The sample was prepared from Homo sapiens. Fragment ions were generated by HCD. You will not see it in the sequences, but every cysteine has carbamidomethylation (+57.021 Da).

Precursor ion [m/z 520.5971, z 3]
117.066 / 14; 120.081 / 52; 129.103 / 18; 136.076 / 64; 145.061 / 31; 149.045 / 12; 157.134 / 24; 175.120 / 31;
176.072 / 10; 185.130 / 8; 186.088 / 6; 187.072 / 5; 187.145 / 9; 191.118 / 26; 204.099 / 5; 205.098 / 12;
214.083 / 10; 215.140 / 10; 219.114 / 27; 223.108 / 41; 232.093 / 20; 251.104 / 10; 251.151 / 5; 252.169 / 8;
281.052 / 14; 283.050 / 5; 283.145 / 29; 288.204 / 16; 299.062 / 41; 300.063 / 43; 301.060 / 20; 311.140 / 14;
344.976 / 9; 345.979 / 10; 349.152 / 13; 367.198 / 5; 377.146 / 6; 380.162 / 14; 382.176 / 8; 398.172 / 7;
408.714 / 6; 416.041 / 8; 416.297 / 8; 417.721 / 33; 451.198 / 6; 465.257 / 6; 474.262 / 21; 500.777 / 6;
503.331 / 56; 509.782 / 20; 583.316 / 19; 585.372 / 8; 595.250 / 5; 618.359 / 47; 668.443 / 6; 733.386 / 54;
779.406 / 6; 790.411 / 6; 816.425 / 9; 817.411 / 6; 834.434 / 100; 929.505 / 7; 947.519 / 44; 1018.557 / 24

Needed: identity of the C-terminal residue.
Leucine or isoleucine, written L/I.

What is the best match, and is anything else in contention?
SGSYFALTDDSKRL
Reliability: 99%

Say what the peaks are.
288.20 -> y(2), 416.30 -> y(3), 503.33 -> y(4), 252.17 -> y(4) 2+, 618.36 -> y(5), 733.39 -> y(6), 367.20 -> y(6) 2+, 834.43 -> y(7), 417.72 -> y(7) 2+, 947.52 -> y(8), 474.26 -> y(8) 2+, 1018.56 -> y(9), 509.78 -> y(9) 2+, 583.32 -> y(10) 2+, 145.06 -> b(2), 232.09 -> b(3), 816.43 -> y(7)-H2O, 817.41 -> y(7)-NH3, 408.71 -> y(7)-H2O 2+, 929.51 -> y(8)-H2O, 465.26 -> y(8)-H2O 2+, 500.78 -> y(9)-H2O 2+, 214.08 -> b(3)-H2O, 377.15 -> b(4)-H2O, 595.25 -> b(6)-H2O, 117.07 -> a(2), 204.10 -> a(3), 157.13 -> internal-AL-CO, 185.13 -> internal-AL, 187.15 -> internal-LT-CO, 191.12 -> internal-FA-CO, 215.14 -> internal-LT, 219.11 -> internal-FA, 223.11 -> internal-SY-CO, 251.10 -> internal-SY, 283.15 -> internal-YF-CO, 311.14 -> internal-YF, 380.16 -> internal-SYF-H2O, 382.18 -> internal-YFA, 398.17 -> internal-SYF, 120.08 -> immonium F, 136.08 -> immonium Y